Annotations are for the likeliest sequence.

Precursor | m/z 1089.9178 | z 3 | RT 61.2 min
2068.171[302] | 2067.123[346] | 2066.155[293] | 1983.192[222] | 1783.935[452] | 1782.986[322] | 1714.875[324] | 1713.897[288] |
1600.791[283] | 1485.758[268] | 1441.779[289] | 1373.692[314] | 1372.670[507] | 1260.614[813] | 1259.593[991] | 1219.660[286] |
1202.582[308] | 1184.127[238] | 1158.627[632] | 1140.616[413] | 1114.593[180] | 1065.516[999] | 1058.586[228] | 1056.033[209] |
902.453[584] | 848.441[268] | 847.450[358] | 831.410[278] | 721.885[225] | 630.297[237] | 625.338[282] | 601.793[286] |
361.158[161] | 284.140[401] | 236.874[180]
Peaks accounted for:
ion	m/z
int PW	284.140
y10++	601.793
int PWILD	625.338
y11++	630.297
y7+	831.410
b7+	847.450
y15-H2O++	848.441
y8+	902.453
y9+	1065.516
b10-H2O+	1140.616
b10+	1158.627
y10+	1202.582
y11+	1259.593
y12+	1372.670
b12+	1441.779
y13+	1485.758
y14+	1600.791
y15+	1713.897
b15+	1782.986
b18+	2066.155
Peptide matches:
1. IRFPGFEPLTPWILDLLGHYAVMNNPTR (90%)
Chemical formula: C154H231N39O38S
Monoisotopic mass: 3266.7063 Da
Mass error: +7.7 ppm
Matched intensity: 65%
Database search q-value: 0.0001
From protein: Interleukin enhancer-binding factor 2 (ILF2, Q12905)
Residues: 232-259
Order not fixed by the main ion series: I1-E7, P8-T10, P11-W12, V22-R28

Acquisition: The biological source of the sample is Homo sapiens. Conditions of this sample: strain: HEK293T; material: cells; genotype: overexpression of GFP-USF2; treatment: GFP-Trap pull-down (bait GFP-USF2); extract: GFP-Trap eluate. Proteins were cut into peptides with trypsin. MS2 spectra: HCD, acquired on Orbitrap Exploris 240.